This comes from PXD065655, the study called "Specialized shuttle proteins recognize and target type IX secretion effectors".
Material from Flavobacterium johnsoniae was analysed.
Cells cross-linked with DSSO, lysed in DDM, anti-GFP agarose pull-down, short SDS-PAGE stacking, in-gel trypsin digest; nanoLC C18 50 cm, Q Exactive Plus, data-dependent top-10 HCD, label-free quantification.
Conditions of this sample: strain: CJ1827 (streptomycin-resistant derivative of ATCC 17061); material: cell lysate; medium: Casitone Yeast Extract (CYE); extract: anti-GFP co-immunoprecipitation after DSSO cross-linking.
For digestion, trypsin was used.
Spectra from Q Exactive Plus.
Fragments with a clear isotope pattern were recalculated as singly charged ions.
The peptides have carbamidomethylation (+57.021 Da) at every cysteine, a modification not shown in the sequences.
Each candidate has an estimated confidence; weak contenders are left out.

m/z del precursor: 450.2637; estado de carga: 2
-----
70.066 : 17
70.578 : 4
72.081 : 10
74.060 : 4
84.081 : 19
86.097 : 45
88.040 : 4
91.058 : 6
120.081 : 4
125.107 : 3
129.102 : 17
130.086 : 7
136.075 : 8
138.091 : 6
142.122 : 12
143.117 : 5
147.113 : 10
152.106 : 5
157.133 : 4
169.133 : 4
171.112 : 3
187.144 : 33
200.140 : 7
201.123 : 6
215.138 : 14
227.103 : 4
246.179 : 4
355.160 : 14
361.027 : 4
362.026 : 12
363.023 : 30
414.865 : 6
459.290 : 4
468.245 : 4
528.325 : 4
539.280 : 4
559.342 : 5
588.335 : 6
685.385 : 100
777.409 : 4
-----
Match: LTPEQLAK (high)
Modifications: none | Chemical formula: C40H70N10O13 | Precursor error: +0.5 ppm | Matched intensity: 68% | Protein match: TraB/GumN family protein (SAMN05444388_1085, A0A1M5R576) | Protein's organism: Flavobacterium johnsoniae | Residues whose order the peaks leave open: L1-T2, Q5-A7
Fragment matches: 147.11: y1, 459.29: y4, 588.34: y5, 685.39: y6, 215.14: b2, 129.10: y1-H2O, 130.09: y1-NH3, 200.14: y2-H2O, 201.12: y2-NH3, 187.14: a2, 227.10: internal-PE, 355.16: internal-PEQ, 468.25: internal-PEQL, 539.28: internal-PEQLA, 70.07: imm. P, 74.06: imm. T, 84.08: imm. K-NH3, 86.10: imm. L/I